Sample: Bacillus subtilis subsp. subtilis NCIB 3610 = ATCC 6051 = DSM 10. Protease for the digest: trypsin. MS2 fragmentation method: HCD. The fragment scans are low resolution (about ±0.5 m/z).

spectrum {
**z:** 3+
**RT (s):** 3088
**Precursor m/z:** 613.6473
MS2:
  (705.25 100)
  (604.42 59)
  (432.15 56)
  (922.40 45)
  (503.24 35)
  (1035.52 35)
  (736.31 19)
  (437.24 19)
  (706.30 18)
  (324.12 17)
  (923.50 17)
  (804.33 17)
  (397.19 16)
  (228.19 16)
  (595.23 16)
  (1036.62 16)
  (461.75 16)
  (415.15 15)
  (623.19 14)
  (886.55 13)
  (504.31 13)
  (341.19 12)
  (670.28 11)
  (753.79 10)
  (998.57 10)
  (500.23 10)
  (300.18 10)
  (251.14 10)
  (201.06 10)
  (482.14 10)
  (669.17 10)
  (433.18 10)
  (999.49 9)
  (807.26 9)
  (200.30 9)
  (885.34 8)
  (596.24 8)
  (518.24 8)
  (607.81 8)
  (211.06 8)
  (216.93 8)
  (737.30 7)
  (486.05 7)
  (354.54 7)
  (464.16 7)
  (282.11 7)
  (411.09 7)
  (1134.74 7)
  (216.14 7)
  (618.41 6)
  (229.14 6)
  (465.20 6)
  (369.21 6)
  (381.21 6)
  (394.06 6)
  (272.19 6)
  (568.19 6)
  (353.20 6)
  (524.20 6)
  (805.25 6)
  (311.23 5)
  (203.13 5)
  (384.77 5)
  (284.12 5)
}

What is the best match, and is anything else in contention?
- GEHLWIADLVTTAPC(cam)R	secure, 99%

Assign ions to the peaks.
432.15 is y3, 503.24 is y4, 604.42 is y5, 705.25 is y6, 353.20 is y6++, 804.33 is y7, 324.12 is b3, 437.24 is b4, 623.19 is b5, 736.31 is b6, 807.26 is b7, 922.40 is b8, 461.75 is b8++, 1035.52 is b9, 518.24 is b9++, 618.41 is b11++, 669.17 is b12++, 415.15 is y3-NH3, 595.23 is a5, 607.81 is precursor-H2O+++, 433.18 is y3 isotope, 504.31 is y4 isotope, 706.30 is y6 isotope, 737.30 is b6 isotope, 805.25 is y7 isotope, 923.50 is b8 isotope, 1036.62 is b9 isotope

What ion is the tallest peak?
m/z 705.25: y6, the last 6 residues (TTAPCR), charge 1+.

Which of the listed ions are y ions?
y3, y4, y5, y6 and y7.

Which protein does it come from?
Uncharacterized N-acetyltransferase YhdJ (yhdJ, O07579), residues 71 to 86.

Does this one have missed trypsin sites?
No, none.